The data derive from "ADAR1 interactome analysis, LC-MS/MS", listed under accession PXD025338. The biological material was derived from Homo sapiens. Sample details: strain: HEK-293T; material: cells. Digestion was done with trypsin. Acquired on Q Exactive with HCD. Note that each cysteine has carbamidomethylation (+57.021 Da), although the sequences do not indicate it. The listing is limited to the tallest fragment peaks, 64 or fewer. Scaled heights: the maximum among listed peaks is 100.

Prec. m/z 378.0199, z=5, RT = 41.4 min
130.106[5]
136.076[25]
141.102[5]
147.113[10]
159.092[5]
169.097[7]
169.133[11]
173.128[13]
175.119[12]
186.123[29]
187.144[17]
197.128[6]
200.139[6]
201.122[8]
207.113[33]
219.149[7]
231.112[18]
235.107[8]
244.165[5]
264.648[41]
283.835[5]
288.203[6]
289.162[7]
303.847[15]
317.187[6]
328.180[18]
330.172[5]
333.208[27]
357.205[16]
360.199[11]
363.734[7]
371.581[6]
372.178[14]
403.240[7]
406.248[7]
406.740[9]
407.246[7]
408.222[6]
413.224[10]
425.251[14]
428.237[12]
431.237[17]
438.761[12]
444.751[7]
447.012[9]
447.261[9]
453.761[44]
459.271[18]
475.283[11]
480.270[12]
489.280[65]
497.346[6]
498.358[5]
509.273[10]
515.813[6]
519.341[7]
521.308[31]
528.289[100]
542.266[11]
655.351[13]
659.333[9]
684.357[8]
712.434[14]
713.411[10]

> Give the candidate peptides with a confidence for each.
TLRDLIHGAPVGKPAANR [near certain]

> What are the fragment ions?
int. AP-CO at 141.102; int. AP at 169.097; y_1 at 175.119; b_3(2+) at 186.123; a_2 at 187.144; b_2-H2O at 197.128; y_5(2+) at 264.648; b_7(3+) at 283.835; y_2 at 289.162; y_9(3+) at 303.847; y_7(2+) at 357.205; y_3 at 360.199; y_8(2+) at 406.740; y_4-H2O at 413.224; b_7(2+) at 425.251; y_4 at 431.237; b_8-H2O(2+) at 444.751; b_8(2+) at 453.761; b_9-H2O(2+) at 480.270; b_9(2+) at 489.280; y_5 at 528.289; b_6 at 712.434; y_7 at 713.411